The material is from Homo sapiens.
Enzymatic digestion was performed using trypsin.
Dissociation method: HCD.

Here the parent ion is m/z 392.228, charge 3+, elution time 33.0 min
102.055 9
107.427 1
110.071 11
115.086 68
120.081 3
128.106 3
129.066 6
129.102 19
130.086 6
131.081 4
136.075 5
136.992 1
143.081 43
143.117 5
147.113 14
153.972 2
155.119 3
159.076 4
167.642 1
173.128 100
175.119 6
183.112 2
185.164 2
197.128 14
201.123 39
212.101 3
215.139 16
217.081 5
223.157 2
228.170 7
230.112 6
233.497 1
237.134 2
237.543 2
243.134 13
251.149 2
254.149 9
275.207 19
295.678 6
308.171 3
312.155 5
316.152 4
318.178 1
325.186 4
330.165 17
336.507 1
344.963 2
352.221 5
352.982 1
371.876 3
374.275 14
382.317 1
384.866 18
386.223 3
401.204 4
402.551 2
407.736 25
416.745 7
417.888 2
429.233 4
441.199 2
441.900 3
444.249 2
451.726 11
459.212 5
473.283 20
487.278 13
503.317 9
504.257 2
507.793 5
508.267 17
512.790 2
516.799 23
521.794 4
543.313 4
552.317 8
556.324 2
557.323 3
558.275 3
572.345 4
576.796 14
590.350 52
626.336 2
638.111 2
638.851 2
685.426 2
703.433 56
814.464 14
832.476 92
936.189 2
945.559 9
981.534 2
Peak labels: 147.113: y1+, 275.207: y2+, 374.275: y3+, 503.317: y4+, 590.350: y5+, 295.678: y5++, 703.433: y6+, 352.221: y6++, 832.476: y7+, 416.745: y7++, 945.559: y8+, 473.283: y8++, 516.799: y9++, 552.317: y10++, 143.081: b2+, 230.112: b3+, 129.102: y1-H2O+, 130.086: y1-NH3+, 685.426: y6-H2O+, 814.464: y7-H2O+, 407.736: y7-H2O++, 507.793: y9-H2O++, 543.313: y10-H2O++, 212.101: b3-H2O+, 325.186: b4-H2O+, 115.086: a2+, 386.223: prec-H2O+++, 131.081: int. AS-CO, 159.076: int. AS, 173.128: int. SL-CO, 183.112: int. SL-H2O, 201.123: int. SL, 215.139: int. LE-CO, 217.081: int. SE, 228.170: int. VK, 243.134: int. LE, 312.155: int. SLE-H2O, 316.152: int. SEV, 330.165: int. SLE, 401.204: int. ASLE, 429.233: int. LSEV, 102.055: imm E
Best hit: AASLELSEVKK
Certainty: 0.99
Modifications: none; Elemental formula: C51H91N13O18; Calculated monoisotopic mass: 1173.6605 Da; Share of listed intensity explained: 78%; Species: Homo sapiens; Order not fixed by the main ion series: none